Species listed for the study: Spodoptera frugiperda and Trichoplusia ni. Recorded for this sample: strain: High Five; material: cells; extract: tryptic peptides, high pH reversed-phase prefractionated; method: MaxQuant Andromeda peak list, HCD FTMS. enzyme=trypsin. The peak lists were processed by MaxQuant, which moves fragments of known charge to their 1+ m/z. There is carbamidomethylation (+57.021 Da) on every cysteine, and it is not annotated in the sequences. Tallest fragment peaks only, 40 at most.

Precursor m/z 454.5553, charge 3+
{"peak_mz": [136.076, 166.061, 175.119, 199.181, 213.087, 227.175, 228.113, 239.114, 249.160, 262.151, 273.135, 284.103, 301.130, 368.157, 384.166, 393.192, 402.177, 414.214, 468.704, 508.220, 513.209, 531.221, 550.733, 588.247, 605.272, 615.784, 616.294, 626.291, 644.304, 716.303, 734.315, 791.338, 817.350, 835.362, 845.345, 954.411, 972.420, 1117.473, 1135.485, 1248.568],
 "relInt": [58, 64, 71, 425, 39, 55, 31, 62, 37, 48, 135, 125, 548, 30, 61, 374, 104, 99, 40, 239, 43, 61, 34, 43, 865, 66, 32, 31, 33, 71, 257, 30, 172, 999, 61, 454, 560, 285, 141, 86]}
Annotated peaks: 175.119: y(1) +R | 262.151: y(2) +S | 393.192: y(3) +M | 508.220: y(4) +D | 605.272: y(5) +P | 734.315: y(6) +E | 835.362: y(7) +T | 972.420: y(8) +H | 1135.485: y(9) +Y | 1248.568: y(10) +I | 227.175: b(2) +LI | 588.247: y(5)-NH3 | 716.303: y(6)-H2O | 817.350: y(7)-H2O | 954.411: y(8)-H2O | 1117.473: y(9)-H2O | 615.784: y(10)-H2O^2 | 199.181: a(2) | 213.087: internal PD | 239.114: internal HT | 273.135: internal YH-CO | 301.130: internal YH | 368.157: internal HTE | 384.166: internal YHT-H2O | 402.177: internal YHT | 414.214: internal IYH | 531.221: internal YHTE | 136.076: Imm-Y
Top hit: LIYHTEPDMSR (high, 99%)
Mods: none; Formula: C59H92N16O19S; Calculated monoisotopic mass: 1360.6445 Da; Matched intensity: 92%; Cleavages seen: 10 of 10; Protein's organism: Trichoplusia ni; Observed mass: 1360.644 Da